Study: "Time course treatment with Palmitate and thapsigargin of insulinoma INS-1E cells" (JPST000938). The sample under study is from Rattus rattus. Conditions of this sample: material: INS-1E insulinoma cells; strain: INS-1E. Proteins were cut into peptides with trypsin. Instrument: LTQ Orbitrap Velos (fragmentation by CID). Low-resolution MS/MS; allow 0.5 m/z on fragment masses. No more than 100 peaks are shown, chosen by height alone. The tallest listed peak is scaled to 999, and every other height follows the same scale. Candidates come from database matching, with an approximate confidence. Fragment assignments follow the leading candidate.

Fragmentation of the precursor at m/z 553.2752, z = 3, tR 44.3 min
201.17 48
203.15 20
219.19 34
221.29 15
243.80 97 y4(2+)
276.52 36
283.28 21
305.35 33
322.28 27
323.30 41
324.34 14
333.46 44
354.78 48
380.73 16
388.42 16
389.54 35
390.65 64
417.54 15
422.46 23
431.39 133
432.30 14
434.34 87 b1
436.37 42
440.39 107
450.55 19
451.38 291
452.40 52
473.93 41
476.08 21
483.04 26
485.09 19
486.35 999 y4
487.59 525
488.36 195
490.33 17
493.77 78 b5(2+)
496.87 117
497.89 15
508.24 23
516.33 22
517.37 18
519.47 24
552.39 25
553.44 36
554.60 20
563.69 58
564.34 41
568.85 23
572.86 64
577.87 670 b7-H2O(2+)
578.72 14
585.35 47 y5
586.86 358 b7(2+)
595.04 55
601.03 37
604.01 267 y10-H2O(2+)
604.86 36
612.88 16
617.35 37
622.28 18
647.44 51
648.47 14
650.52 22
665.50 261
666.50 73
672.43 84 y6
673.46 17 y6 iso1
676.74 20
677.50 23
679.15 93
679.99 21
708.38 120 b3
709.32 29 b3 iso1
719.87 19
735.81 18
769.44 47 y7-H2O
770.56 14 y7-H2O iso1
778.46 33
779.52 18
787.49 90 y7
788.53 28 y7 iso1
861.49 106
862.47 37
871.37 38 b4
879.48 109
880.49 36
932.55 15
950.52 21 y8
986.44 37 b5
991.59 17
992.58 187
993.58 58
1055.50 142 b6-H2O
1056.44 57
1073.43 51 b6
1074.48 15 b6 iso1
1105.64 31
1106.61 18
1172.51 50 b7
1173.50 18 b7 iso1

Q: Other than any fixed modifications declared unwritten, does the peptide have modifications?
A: Yes, specifically an iTRAQ 8-plex tag on the N-terminus and carbamidomethylation on C3.

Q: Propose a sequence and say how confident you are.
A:
#1 [iTRAQ8plex]-ENC[Carbamidomethyl]YDSVPITR | 0.99